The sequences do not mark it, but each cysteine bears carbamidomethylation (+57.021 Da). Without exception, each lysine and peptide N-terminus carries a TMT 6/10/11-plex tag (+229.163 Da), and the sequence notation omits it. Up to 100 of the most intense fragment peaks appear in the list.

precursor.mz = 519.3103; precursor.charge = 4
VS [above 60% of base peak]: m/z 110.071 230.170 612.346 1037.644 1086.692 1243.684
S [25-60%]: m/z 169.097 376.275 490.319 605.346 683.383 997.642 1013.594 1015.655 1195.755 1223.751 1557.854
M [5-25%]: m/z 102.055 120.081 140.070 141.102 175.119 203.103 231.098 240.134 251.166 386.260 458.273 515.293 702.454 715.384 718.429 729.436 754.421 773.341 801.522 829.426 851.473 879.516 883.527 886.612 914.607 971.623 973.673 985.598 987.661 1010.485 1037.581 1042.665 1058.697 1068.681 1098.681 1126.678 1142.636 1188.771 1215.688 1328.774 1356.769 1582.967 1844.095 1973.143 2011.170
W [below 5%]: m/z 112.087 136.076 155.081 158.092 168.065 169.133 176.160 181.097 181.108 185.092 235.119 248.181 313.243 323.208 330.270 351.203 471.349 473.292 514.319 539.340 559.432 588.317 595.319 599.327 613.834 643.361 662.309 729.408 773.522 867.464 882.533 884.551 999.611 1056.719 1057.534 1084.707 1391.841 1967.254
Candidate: KDVLTAHPAAPGPVSR
Certainty: almost certain, 99%
Modified residues: only the fixed ones
Elemental formula: C87[13C]8H158N24[15N]2O25
Theoretical neutral mass: 2073.2101 Da
Error: +1.0 ppm
Matched intensity: 46%
Observed mass: 2073.212 Da
Annotated peaks: 110.07 immonium H, 112.09 immonium R-NH3, 158.09 y1-NH3, 175.12 y1, 230.17 tag ion, 240.13 internal-PAA, 351.20 internal-PGPV, 458.27 y4, 515.29 y5, 559.43 a1, 595.32 y6-NH3, 612.35 y6, 683.38 y7, 702.45 b2, 754.42 y8, 773.52 a3, 801.52 b3, 851.47 y9, 886.61 a4, 914.61 b4, 987.66 a5, 997.64 b5-H2O, 1015.66 b5, 1058.70 a6, 1068.68 b6-H2O, 1086.69 b6, 1195.76 a7, 1223.75 b7, 1391.84 b9

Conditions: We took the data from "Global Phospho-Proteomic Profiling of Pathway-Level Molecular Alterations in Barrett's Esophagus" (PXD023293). The sample comes from Homo sapiens. Sample conditions: material: esophageal biopsy; multiplexed: Barrett's esophagus, paired adjacent normal and non-Barrett's control biopsies. Peptides were produced with trypsin as the protease. The instrument was Q Exactive HF-X. These are deconvoluted peaks, so an ion of higher charge, the precursor included, can appear at its 1+ m/z.